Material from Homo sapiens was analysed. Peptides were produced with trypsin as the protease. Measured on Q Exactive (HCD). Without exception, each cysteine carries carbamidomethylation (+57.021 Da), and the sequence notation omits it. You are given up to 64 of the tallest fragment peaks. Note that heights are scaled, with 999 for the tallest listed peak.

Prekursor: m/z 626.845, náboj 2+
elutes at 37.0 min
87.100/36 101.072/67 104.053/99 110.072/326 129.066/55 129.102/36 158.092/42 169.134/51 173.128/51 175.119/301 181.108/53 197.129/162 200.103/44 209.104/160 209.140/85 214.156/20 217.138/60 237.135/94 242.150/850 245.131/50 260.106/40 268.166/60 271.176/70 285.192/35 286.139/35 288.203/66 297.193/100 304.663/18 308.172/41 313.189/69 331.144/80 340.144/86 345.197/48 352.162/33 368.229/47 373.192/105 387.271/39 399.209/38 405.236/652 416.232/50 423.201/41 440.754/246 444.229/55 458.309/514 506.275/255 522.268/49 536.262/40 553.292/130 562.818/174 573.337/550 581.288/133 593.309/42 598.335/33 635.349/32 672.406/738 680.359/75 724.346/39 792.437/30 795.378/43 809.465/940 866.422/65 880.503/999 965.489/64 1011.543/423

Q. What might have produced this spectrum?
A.
  GALMAHVDAVIR 0.99

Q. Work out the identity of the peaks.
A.
a2	101.072
imm(M)	104.053
imm(H)	110.072
b2	129.066
y1-NH3	158.092
y1	175.119
int(AH-CO)	181.108
int(AH)	209.104
int(HV-CO)	209.140
a3	214.156
int(LM-CO)	217.138
int(HV)	237.135
b3	242.150
int(LM)	245.131
y2-NH3	271.176
int(VDA)	286.139
y2	288.203
int(AHV)	308.172
int(MAH)	340.144
a4	345.197
int(HVD)	352.162
b4	373.192
y3	387.271
y7 2+	405.236
a5	416.232
int(AHVD)	423.201
y8 2+	440.754
b5	444.229
y4	458.309
y9 2+	506.275
a6	553.292
y10 2+	562.818
y5	573.337
b6	581.288
y11 2+	598.335
y6	672.406
b7	680.359
y7-NH3	792.437
b8	795.378
y7	809.465
b9	866.422
y8	880.503
b10	965.489
y9	1011.543